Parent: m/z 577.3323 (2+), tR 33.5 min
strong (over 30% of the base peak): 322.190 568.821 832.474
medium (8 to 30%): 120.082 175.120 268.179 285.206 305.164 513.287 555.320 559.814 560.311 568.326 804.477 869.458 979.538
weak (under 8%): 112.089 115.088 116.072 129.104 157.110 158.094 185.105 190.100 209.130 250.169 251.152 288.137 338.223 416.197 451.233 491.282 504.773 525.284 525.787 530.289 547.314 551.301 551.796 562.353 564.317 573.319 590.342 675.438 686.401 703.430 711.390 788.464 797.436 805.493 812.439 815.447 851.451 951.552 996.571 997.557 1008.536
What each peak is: y1 175.120 | y2 322.190 | y3 451.233 | y4 564.317 | y5 711.390 | y6 812.439 | y7 869.458 | y8 2+ 513.287 | b2 285.206 | b5 590.342 | b6 703.430 | b7 832.474 | b8 979.538 | y1-H2O 157.110 | y1-NH3 158.094 | y2-NH3 305.164 | y7-H2O 851.451 | y8-NH3 1008.536 | y8-NH3 2+ 504.773 | b2-NH3 268.179 | b5-NH3 573.319 | b6-NH3 686.401 | b7-NH3 815.447 | a5 562.353 | a6 675.438 | a7 804.477 | a8 951.552 | precursor-H2O 2+ 568.326 | precursor-NH3 2+ 568.821 | immonium R-NH3 112.089 | immonium F 120.082
Suggested sequence: KRGTFIEFR (99%)
Mods: none; Elemental formula: C53H84N16O13; Precursor mass error: +8.4 ppm; Intensity explained: 80%; Observed mass: 1152.650 Da

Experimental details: This one is from Homo sapiens. Digestion enzyme: trypsin. Fragmentation mode: HCD.